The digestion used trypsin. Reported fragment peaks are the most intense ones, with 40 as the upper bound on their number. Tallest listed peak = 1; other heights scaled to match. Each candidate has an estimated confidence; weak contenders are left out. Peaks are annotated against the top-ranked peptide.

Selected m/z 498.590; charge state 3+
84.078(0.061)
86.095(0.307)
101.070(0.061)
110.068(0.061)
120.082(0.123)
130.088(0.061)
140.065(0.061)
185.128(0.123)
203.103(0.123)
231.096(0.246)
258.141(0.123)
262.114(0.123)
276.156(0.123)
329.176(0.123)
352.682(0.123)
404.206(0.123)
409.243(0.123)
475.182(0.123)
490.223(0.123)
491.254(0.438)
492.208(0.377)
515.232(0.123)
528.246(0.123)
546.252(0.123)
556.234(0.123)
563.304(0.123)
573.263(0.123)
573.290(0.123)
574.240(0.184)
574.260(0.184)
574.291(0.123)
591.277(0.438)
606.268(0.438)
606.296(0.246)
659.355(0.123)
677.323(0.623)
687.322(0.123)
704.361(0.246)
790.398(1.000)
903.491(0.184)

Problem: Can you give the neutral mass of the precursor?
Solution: 1492.748 Da; that is (m/z − 1.00728) times 3.

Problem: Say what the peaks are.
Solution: 790.40 -> y8 | 677.32 -> y7 | 491.25 -> y5 | 591.28 -> b5 | 606.27 -> y6 | 492.21 -> b4 | 86.10 -> immonium L/I | 231.10 -> b2 | 704.36 -> b6 | 574.26 -> b5-NH3 | 903.49 -> y9 | 120.08 -> immonium F | 185.13 -> internal LA | 203.10 -> a2 | 258.14 -> y2-H2O | 276.16 -> y2 | 329.18 -> y3-H2O | 404.21 -> y4 | 475.18 -> b4-NH3 | 573.26 -> b5-H2O | 687.32 -> b6-NH3 | 130.09 -> y1-NH3

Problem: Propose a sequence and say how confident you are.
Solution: TEFNVILADSGAEK
Estimated confidence: 99%

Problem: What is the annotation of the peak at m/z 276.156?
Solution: That's y2 at m/z 276.156, in other words the last 2 residues (EK), charge 1+.

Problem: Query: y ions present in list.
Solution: y2, y4, y5, y6, y7, y8 and y9.

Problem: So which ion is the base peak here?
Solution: The annotation at m/z 790.398 is y8, which stands for the last 8 residues (LADSGAEK), charge 1+.

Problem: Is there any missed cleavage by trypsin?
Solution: No.